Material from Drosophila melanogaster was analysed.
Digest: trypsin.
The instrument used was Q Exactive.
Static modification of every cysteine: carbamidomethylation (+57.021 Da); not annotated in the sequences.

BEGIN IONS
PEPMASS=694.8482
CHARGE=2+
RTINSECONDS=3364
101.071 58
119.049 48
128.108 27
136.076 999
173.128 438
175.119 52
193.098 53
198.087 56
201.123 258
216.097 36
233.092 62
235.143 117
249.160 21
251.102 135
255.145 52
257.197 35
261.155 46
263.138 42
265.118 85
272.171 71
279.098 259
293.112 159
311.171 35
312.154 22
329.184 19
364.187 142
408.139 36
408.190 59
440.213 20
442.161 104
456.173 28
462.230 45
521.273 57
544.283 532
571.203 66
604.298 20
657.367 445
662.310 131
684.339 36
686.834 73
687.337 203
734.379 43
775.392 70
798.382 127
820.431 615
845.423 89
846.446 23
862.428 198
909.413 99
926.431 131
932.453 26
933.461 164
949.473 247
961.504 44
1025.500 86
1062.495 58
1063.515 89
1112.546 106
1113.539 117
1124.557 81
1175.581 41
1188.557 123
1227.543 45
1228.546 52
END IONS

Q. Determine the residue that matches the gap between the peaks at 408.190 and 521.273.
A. Between the peaks lies a gap of 113.083, matching leucine or isoleucine (L/I), for which the residue mass is 113.084.

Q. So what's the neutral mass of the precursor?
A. That works out to 1387.682 Da: (m/z − 1.00728) × 2.

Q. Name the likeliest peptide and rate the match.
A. TVYVQNYLM[+15.9949]NK - 99%

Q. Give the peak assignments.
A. 136.076 -> immonium Y | 173.128 -> a2 | 201.123 -> b2 | 687.337 -> b6-H2O | 364.187 -> b3 | 926.431 -> y7 | 798.382 -> y6 | 1188.557 -> y9 | 909.413 -> y7-NH3 | 1025.500 -> y8 | 408.190 -> y3 | 101.071 -> immonium Q | 521.273 -> y4 | 261.155 -> y2 | 961.504 -> y8-CH4SO | 734.379 -> y6-CH4SO | 684.339 -> y5
Probable co-eluting peptide: YDYEYLGNTPR, 2+, precursor 695.81. Ions: 175.119 -> y1 | 272.171 -> y2 | 279.098 -> b2 | 442.161 -> b3 | 544.283 -> y5 | 571.203 -> b4 | 657.367 -> y6 | 820.431 -> y7 | 949.473 -> y8